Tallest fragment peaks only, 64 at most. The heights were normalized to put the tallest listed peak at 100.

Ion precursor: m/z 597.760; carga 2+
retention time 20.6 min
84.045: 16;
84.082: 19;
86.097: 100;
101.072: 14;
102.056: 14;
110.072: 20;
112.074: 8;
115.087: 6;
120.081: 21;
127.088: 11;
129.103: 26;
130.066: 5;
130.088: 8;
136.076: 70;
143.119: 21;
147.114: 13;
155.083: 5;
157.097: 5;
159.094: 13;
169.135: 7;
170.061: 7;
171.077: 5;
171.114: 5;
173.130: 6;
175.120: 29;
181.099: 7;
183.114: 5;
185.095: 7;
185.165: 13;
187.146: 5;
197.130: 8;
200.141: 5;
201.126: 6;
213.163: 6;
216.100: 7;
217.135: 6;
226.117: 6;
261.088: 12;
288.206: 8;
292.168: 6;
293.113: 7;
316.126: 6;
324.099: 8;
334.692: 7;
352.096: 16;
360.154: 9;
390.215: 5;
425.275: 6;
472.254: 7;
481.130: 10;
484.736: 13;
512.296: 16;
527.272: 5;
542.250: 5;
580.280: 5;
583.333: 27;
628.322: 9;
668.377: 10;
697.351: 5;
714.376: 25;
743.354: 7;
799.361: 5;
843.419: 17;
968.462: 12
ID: (fo)-C(cam)YEMASHLR [85%]
Formula: C49H75N15O16S2
Monoisotopic mass: 1193.4958 Da
Share of listed intensity explained: 48%
Cleavages seen: 6 of 8
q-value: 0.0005
Protein match: Profilin-1 (PFN1, P07737)
Taxon: Homo sapiens
Measured neutral mass: 1193.505 Da
Fragment assignments:
84.045: 16 [Imm-E-H2O];
84.082: 19 [?];
86.097: 100 [Imm-L/I];
101.072: 14 [?];
102.056: 14 [Imm-E];
110.072: 20 [Imm-H];
112.074: 8 [?];
115.087: 6 [?];
120.081: 21 [?];
127.088: 11 [?];
129.103: 26 [?];
130.066: 5 [?];
130.088: 8 [?];
136.076: 70 [Imm-Y];
143.119: 21 [?];
147.114: 13 [?];
155.083: 5 [?];
157.097: 5 [?];
159.094: 13 [?];
169.135: 7 [?];
170.061: 7 [?];
171.077: 5 [?];
171.114: 5 [?];
173.130: 6 [?];
175.120: 29 [y1];
181.099: 7 [?];
183.114: 5 [?];
185.095: 7 [?];
185.165: 13 [?];
187.146: 5 [?];
197.130: 8 [?];
200.141: 5 [?];
201.126: 6 [?];
213.163: 6 [?];
216.100: 7 [?];
217.135: 6 [?];
226.117: 6 [?];
261.088: 12 [?];
288.206: 8 [y2];
292.168: 6 [y5^2+];
293.113: 7 [internal-YE];
316.126: 6 [?];
324.099: 8 [a2];
334.692: 7 [?];
352.096: 16 [b2];
360.154: 9 [?];
390.215: 5 [?];
425.275: 6 [?];
472.254: 7 [?];
481.130: 10 [?];
484.736: 13 [?];
512.296: 16 [y4];
527.272: 5 [?];
542.250: 5 [?];
580.280: 5 [?];
583.333: 27 [y5];
628.322: 9 [?];
668.377: 10 [?];
697.351: 5 [y6-NH3];
714.376: 25 [y6];
743.354: 7 [?];
799.361: 5 [?];
843.419: 17 [y7];
968.462: 12 [?]

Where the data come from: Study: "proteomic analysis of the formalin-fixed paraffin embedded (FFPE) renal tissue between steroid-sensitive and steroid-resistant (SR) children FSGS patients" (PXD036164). The sample material stems from Homo sapiens. The digesting enzyme was trypsin. Acquired on Q Exactive HF with HCD.